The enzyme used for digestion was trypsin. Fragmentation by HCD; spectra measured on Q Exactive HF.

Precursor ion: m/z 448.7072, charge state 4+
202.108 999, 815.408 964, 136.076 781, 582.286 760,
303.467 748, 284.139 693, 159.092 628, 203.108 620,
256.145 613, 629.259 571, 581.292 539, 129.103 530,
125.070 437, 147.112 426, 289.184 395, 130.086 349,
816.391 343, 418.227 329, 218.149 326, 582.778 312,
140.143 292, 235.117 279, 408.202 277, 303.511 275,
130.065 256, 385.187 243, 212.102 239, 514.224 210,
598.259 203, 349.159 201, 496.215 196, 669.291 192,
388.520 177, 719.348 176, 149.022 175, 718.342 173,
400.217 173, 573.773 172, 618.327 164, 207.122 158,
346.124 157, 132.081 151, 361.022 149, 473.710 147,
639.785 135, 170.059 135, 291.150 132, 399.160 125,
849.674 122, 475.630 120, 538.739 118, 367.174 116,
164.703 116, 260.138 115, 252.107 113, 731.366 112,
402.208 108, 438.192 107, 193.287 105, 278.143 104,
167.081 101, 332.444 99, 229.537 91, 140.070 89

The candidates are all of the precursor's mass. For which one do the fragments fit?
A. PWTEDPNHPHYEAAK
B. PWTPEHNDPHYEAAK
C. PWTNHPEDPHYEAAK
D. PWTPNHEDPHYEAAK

PWTEDPNHPHYEAAK, option A.

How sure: secure, 99%
Ion assignments: 129.103 y1-H2O, 130.086 y1-NH3, 136.076 immonium Y, 147.112 y1, 159.092 immonium W, 207.122 int. HP-CO, 212.102 int. PN, 218.149 y2, 235.117 int. HP, 252.107 int. NH, 256.145 a2, 284.139 b2, 289.184 y3, 291.150 y5(2+), 346.124 int. TED, 349.159 int. PNH, 367.174 b3-H2O, 385.187 b3, 388.520 y10(3+), 400.217 y4-H2O, 408.202 y7(2+), 418.227 y4, 496.215 b4-H2O, 514.224 b4, 573.773 y10-NH3(2+), 581.292 y5, 582.286 y10(2+), 598.259 int. PHYEA, 629.259 b5, 639.785 y11(2+), 718.342 y6, 815.408 y7